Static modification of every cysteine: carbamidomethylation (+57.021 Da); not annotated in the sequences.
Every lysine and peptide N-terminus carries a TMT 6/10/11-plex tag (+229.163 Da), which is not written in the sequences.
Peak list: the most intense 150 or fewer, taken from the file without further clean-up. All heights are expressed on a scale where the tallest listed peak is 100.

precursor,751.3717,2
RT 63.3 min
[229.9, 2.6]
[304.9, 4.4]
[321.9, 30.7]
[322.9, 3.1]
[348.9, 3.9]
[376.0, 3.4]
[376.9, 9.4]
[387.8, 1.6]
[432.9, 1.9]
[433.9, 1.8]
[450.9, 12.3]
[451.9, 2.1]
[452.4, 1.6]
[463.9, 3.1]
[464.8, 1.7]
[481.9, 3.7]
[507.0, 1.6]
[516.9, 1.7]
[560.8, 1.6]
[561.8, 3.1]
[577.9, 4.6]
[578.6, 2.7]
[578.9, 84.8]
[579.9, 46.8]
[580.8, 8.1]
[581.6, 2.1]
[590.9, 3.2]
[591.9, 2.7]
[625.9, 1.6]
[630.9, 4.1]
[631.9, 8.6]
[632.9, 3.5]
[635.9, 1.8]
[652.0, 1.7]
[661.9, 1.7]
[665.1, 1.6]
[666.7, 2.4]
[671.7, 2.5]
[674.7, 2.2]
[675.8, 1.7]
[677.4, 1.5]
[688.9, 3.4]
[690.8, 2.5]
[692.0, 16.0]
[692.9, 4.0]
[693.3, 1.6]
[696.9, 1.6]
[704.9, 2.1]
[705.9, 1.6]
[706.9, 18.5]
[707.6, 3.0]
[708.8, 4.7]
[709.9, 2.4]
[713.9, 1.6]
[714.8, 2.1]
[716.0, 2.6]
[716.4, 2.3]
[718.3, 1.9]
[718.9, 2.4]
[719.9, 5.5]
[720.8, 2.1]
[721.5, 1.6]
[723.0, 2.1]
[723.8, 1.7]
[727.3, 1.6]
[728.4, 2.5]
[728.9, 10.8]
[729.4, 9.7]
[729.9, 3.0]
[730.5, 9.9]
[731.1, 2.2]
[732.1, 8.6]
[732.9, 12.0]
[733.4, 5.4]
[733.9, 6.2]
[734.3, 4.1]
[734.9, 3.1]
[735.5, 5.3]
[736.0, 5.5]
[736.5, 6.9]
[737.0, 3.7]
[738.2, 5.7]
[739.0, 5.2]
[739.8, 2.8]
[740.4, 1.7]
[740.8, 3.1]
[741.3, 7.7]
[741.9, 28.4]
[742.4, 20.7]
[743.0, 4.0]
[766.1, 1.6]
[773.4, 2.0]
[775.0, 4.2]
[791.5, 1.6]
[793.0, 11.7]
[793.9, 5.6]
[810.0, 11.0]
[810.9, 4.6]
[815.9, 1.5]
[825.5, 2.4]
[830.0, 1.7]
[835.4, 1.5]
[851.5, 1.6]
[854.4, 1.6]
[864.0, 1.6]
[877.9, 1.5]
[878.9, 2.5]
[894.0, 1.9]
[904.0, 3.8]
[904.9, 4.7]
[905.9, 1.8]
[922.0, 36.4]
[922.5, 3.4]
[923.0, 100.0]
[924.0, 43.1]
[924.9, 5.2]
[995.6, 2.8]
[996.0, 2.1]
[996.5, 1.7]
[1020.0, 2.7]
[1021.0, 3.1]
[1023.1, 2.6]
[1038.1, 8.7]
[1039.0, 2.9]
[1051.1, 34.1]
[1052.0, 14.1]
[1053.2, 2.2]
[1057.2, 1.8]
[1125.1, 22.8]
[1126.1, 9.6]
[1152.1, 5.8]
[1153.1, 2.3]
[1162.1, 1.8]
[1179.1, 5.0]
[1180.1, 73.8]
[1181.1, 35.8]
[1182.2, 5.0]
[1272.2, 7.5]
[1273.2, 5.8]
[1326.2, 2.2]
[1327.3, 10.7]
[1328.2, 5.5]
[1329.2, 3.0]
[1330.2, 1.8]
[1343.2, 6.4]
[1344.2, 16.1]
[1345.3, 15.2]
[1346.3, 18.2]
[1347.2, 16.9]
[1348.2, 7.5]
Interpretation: FSDLTEEEFR
Reliability: 99%
Other candidates: none
Mods: only the fixed ones
Molecular formula: C64[13C]4H101N14[15N]O23
Theoretical neutral mass: 1500.7299 Da
Mass error: -0.7 ppm
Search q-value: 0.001
Protein's organism: Homo sapiens
Precursor neutral mass: 1500.729 Da
Annotated peaks:
- 321.9: y2
- 450.9: y3
- 708.8: y5
- 810.0: y6
- 923.0: y7
- 1038.1: y8
- 1125.1: y9
- 376.9: b1
- 463.9: b2
- 578.9: b3
- 692.0: b4
- 922.0: b6
- 1051.1: b7
- 1180.1: b8
- 1327.3: b9
- 304.9: y2-NH3
- 1020.0: y8-H2O
- 775.0: b5-H2O
- 904.0: b6-H2O
- 348.9: a1
- 793.0: b5 or y6-NH3
- 741.9: parent-H2O++
- 451.9: y3 isotope
- 692.9: b4 isotope
- 709.9: y5 isotope
- 810.9: y6 isotope
- 924.0: y7 isotope
- 1039.0: y8 isotope
- 1052.0: b7 isotope
- 1126.1: y9 isotope
- 1181.1: b8 isotope
- 1328.2: b9 isotope

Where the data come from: The sample under study is from Homo sapiens. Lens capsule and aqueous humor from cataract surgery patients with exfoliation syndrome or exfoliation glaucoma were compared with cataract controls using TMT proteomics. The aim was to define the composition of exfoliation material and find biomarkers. Sample details: material: lens capsule; fraction: 17% acetonitrile elution step. The proteins had been digested by trypsin. Spectra were recorded on Orbitrap Fusion using CID fragmentation. Fragment tolerance: 0.5 m/z.